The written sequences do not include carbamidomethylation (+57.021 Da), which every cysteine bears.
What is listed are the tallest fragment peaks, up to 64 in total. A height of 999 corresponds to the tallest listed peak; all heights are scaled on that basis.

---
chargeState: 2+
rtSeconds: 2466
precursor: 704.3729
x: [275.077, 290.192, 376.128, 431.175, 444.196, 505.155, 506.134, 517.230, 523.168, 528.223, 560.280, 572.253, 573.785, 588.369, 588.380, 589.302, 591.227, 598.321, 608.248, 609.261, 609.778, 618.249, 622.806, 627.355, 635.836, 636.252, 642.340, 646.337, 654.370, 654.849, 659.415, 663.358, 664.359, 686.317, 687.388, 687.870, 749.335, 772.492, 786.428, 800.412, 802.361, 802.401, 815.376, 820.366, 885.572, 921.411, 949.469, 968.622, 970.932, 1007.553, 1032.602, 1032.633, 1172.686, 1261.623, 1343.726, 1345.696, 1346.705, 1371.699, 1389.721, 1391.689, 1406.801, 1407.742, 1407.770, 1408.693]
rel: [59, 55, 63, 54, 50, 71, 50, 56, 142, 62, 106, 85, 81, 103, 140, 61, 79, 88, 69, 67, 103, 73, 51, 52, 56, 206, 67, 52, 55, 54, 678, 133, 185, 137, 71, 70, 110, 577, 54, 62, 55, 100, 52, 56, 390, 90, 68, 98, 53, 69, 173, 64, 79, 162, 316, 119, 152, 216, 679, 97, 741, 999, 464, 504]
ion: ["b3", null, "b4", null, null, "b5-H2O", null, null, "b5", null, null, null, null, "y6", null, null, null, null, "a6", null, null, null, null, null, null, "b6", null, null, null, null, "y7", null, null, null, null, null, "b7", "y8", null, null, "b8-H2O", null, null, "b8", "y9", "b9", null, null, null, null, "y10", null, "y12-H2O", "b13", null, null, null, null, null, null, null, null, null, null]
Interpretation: CGGTM[Oxidation]LLATVVAAK
Reliability: 99%
Runners-up: -
Modified residues: oxidation on M5
Molecular formula: C59H106N16O19S2
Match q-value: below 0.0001
Species: Chryseobacterium nematophagum
Precursor neutral mass: 1406.731 Da
Stretches of unproven order: C1-G3, V10-A13

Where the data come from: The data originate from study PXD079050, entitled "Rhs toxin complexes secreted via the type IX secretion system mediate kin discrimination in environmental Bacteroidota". The sample material stems from Chryseobacterium nematophagum. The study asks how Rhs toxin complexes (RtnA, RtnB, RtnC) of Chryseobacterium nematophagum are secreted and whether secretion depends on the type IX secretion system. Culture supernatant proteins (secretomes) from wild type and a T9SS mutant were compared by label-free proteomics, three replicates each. Sample conditions: material: culture supernatant (secreted proteins); time: overnight culture; extract: TCA precipitation. Cleaved with trypsin. Data were collected on timsTOF HT.